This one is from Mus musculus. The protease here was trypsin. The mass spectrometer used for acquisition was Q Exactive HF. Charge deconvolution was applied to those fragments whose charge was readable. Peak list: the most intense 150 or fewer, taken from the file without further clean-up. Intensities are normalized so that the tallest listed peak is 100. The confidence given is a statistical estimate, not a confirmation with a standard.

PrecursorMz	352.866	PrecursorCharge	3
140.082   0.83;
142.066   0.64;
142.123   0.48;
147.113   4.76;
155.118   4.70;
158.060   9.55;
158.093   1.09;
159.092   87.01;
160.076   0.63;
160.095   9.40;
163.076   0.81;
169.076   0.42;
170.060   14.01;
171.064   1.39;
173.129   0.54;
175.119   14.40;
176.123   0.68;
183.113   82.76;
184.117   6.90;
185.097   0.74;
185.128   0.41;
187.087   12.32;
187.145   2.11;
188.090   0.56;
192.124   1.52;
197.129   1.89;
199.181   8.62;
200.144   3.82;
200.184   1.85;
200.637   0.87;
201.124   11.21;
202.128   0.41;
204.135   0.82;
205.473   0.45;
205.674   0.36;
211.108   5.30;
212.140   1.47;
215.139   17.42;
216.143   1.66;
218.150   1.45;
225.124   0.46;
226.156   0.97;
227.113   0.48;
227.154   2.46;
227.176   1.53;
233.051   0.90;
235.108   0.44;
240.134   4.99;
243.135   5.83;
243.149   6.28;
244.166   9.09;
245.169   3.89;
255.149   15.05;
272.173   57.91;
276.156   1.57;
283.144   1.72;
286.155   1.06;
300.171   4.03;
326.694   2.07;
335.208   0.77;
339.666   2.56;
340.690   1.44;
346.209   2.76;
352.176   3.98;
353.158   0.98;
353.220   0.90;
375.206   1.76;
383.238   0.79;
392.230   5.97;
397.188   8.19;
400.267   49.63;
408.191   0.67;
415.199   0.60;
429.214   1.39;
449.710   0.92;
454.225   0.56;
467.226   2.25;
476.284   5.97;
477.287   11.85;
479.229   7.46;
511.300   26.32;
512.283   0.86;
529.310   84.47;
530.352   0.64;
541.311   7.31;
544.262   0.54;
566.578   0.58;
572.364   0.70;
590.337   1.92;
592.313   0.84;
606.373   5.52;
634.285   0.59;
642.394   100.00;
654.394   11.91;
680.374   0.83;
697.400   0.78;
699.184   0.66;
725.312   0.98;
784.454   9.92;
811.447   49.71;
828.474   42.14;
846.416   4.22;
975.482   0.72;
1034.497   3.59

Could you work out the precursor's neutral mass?
Computed: 1055.576 Da. Method: (m/z − 1.00728) × 3.

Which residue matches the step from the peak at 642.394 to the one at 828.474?
gap=186.080; residue=tryptophan (W); residue mass=186.079

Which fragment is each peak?
175.119 (y1 +R) | 272.173 (y2 +P) | 400.267 (y3 +K) | 200.637 (y3^2+) | 529.310 (y4 +E) | 642.394 (y5 +L) | 828.474 (y6 +W) | 415.199 (b3 +EVW) | 158.093 (y1-17) | 255.149 (y2-17) | 383.238 (y3-17) | 192.124 (y3-17^2+) | 511.300 (y4-18) | 512.283 (y4-17) | 811.447 (y6-17) | 211.108 (b2-18) | 397.188 (b3-18) | 201.124 (a2) | 215.139 (LE-28 internal) | 225.124 (LE-18 internal) | 226.156 (KP internal) | 243.135 (LE internal) | 286.155 (VW internal) | 300.171 (WL internal) | 429.214 (WLE internal) | 159.092 (imm(W)) | 160.095 (imm(W) iso1) | 176.123 (y1 iso1) | 202.128 (a2 iso1) | 216.143 (LE-28 internal iso1)

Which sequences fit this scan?
EVWLEKPR (99%)